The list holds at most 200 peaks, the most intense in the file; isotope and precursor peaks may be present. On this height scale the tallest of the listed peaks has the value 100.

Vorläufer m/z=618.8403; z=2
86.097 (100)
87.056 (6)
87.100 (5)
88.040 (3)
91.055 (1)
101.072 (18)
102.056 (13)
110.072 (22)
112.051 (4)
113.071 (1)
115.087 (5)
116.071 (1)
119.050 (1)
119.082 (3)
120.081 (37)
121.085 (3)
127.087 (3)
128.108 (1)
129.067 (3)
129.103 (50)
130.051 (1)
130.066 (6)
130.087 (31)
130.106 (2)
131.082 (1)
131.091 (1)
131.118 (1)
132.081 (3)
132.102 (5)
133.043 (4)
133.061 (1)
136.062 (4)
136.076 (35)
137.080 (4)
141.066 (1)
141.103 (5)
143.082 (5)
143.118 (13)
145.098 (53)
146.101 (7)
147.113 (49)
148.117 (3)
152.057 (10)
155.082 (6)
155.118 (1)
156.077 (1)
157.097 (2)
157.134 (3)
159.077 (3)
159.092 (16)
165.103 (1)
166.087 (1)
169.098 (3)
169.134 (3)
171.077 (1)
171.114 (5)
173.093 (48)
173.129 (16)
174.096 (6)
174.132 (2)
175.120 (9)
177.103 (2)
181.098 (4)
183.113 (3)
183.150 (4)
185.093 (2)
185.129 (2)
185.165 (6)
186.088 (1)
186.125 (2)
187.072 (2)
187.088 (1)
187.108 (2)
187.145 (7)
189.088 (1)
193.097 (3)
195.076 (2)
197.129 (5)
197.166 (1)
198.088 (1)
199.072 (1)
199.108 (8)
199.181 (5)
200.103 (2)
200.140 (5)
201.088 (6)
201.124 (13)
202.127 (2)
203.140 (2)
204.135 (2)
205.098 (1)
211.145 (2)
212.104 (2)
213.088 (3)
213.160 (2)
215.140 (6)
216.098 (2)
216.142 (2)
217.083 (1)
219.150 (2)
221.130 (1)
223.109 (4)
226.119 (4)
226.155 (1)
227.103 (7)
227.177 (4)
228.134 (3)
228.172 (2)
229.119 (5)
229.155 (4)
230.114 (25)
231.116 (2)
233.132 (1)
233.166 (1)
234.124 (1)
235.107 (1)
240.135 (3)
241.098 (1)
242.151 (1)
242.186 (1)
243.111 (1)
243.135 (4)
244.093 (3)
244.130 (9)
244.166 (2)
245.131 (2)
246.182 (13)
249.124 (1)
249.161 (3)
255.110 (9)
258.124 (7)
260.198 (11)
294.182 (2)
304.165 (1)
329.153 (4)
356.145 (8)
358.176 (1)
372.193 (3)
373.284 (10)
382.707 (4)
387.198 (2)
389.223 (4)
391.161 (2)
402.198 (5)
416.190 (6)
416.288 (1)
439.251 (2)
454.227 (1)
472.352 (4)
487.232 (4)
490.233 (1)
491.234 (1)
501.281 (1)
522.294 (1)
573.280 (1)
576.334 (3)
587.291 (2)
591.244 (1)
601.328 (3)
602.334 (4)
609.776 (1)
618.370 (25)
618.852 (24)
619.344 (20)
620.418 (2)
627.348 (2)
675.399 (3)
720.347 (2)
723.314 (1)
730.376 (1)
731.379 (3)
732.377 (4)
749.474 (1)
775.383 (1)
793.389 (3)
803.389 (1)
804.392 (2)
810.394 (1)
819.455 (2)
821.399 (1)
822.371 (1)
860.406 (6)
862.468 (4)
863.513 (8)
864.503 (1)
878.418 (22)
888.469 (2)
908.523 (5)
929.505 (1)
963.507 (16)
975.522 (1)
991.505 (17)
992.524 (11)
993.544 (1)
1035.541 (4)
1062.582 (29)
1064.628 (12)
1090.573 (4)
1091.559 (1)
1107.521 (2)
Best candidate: (cam)-DRPFFTGLVK
Confidence in the match: leaning
Runners-up: D(cam)RPFFTGLVK (doubtful)
Same sequence; the site is what is uncertain.
Observed mass: 1235.666 Da
Interpreted peaks for the leading candidate: 86.097 immonium L/I, 87.100 immonium L/I+i, 88.040 immonium D, 120.081 immonium F, 121.085 immonium F+i, 129.103 y(1)-H2O, 130.087 y(1)-NH3, 131.091 y(1)-NH3+i, 147.113 y(1), 148.117 y(1)+i, 228.172 y(2)-H2O, 229.155 y(2)-NH3, 246.182 y(2), 402.198 b(6)-H2O^2, 416.288 y(4), 573.280 b(4), 720.347 b(5), 803.389 b(6)-H2O, 821.399 b(6), 860.406 b(7)-H2O, 878.418 b(7), 908.523 y(8), 963.507 a(8), 991.505 b(8), 1062.582 a(9), 1064.628 y(9), 1090.573 b(9)

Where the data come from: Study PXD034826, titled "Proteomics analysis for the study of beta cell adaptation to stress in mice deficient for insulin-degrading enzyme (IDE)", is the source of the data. Biological source: Mus musculus. Sample details: strain: NOD; material: pancreatic islets. The peptides come from proteins digested with trypsin. The measurements were made on timsTOF. Where isotope peaks gave a fragment's charge, it was converted to its singly charged m/z.